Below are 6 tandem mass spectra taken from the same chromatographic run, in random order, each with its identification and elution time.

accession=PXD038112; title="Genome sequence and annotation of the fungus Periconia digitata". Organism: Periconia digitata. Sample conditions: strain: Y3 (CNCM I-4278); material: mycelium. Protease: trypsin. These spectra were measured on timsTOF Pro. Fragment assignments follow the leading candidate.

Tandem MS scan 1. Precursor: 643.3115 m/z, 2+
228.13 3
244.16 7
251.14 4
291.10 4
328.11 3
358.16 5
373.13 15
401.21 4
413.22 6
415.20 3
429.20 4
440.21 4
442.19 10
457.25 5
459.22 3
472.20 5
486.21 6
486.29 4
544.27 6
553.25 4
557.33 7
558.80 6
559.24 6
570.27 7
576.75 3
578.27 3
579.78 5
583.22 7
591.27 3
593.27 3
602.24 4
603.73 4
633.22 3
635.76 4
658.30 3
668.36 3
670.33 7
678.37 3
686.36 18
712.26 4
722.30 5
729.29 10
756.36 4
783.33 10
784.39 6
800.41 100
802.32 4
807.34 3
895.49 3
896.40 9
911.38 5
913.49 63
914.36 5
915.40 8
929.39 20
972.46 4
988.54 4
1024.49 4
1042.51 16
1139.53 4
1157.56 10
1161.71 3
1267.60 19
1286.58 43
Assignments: y2 +PK 244.16, y4 +EI 486.29, y5 +A 557.33, y6 +E 686.36, y7 +N 800.41, y8 +I 913.49, y8++ 457.25, y9 +E 1042.51, y10 +D 1157.56, b4 373.13, b5 +I 486.21, b7 +NE 729.29, b9 +AE 929.39, b11 +IP 1139.53, y6-H2O 668.36, y8-H2O 895.49, y10-H2O++ 570.27, b6-NH3 583.22, b7-NH3 712.26, b9-H2O 911.38, internal-IN 228.13, internal-ADEI 429.20, internal-DEIN 472.20
Match: GADEINEAEIPK
Estimated confidence: firm, 99%
Eluted at 19.8 min

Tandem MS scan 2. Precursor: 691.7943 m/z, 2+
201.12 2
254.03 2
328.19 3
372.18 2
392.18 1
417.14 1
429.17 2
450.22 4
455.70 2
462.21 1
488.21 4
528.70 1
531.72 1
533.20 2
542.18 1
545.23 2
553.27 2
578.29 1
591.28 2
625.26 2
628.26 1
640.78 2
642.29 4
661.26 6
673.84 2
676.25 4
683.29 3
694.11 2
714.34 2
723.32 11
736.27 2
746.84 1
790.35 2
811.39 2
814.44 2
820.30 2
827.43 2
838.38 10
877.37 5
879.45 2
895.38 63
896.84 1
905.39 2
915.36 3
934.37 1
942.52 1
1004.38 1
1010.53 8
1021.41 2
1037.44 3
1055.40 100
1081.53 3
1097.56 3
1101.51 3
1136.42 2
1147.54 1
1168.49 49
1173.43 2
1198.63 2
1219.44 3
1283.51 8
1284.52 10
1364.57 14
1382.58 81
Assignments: y4 450.22, y6 +SW 723.32, y8 +GD 895.38, y9 +C[Carbamidomethyl] 1055.40, y10 +I 1168.49, y11 +D 1283.51, b3 +VDI 328.19, b4 +C[Carbamidomethyl] 488.21, b5 +G 545.23, y8-H2O 877.37, b8-H2O 915.36, precursor-NH3++ 683.29, precursor 1382.58, y11 M+1 1284.52
Match: VDIC[Carbamidomethyl]GDSWSDTK
Estimated confidence: firm, 99%
Eluted at 22.3 min

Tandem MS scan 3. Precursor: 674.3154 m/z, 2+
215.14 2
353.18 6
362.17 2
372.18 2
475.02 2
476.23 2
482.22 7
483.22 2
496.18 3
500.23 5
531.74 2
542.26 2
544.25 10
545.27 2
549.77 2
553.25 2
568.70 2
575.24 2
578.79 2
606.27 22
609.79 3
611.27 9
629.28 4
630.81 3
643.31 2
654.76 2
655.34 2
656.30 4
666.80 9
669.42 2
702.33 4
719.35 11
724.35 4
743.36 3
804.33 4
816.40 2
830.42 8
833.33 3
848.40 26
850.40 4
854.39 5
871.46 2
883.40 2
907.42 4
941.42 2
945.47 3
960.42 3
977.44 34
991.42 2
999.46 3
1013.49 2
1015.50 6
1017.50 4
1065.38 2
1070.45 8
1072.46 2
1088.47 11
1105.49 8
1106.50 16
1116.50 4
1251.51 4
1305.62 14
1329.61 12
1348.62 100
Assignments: y5 606.27, y6 +L 719.35, y7 +E 848.40, y8 +E 977.44, y9 +Q 1105.49, y9++ 553.25, y10++ +L 609.79, b5 629.28, b8 +LEQ 999.46, y6-NH3 702.33, y9-NH3 1088.47, y9-H2O++ 544.25, b3-H2O 353.18, b4-H2O 482.22, b5-H2O 611.27, b6-H2O 724.35, a2 215.14
Match: ELQEELEQSDK
Estimated confidence: firm, 99%
Eluted at 16.4 min

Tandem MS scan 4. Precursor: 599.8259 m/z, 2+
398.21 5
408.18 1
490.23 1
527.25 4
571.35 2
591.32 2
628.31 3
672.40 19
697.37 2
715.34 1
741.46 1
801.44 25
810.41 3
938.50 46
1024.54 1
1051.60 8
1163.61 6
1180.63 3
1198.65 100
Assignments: y5 571.35, y6 +T 672.40, y7 +E 801.44, y8 +H 938.50, y9 +L 1051.60, b3 +FLH 398.21, b4 +E 527.25, b5 +T 628.31, b6 +S 715.34, b9 +LPV 1024.54, b7-H2O 810.41, precursor-NH3++ 591.32, precursor 1198.65
Match: FLHETSLPVR
Estimated confidence: firm, 99%
Eluted at 18.7 min

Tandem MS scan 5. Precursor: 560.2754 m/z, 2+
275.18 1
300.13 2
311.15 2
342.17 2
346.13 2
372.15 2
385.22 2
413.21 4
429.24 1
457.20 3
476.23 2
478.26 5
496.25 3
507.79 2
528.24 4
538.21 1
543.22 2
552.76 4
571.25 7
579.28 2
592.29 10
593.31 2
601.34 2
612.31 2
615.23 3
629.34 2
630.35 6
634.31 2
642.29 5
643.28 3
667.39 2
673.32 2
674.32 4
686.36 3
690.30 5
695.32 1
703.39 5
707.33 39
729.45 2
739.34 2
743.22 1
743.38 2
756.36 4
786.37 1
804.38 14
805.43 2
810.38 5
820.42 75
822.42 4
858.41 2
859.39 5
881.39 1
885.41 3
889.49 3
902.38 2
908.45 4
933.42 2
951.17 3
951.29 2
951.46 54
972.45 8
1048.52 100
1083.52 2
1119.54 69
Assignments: y4 478.26, y6 +DN 707.33, y7 +I 820.42, y8 +M 951.46, y8++ 476.23, y9 +P 1048.52, b3 +APM 300.13, b4 +I 413.21, b6 +DN 642.29, b7 +P 739.34, b8 +A 810.38, y6-NH3 690.30, precursor 1119.54, internal-PMIDN 571.25
Match: APMIDNPAYK
Estimated confidence: firm, 99%
Eluted at 17.4 min

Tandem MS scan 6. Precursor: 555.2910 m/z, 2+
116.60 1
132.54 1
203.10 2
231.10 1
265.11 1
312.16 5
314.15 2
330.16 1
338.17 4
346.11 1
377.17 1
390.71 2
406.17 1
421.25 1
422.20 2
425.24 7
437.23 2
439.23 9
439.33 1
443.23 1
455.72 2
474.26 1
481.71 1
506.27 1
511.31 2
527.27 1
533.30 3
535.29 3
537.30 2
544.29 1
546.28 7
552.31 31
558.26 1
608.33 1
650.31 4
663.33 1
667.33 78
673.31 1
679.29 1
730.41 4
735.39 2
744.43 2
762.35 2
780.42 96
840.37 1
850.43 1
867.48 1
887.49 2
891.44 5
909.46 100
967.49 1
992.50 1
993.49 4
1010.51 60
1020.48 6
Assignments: y3 +TYR 439.23, y4 +L 552.31, y5 +D 667.33, y6 +L 780.42, y6++ 390.71, y7 +E 909.46, y8 +T 1010.51, b3 +VTE 330.16, y3-NH3 422.20, y5-NH3 650.31, y7-H2O 891.44, y8-H2O 992.50, y8-NH3 993.49, b3-H2O 312.16, b4-H2O 425.24, precursor-H2O++ 546.28, internal-TE 231.10, internal-TY 265.11
Match: VTELDLTYR
Estimated confidence: firm, 99%
Eluted at 25.1 min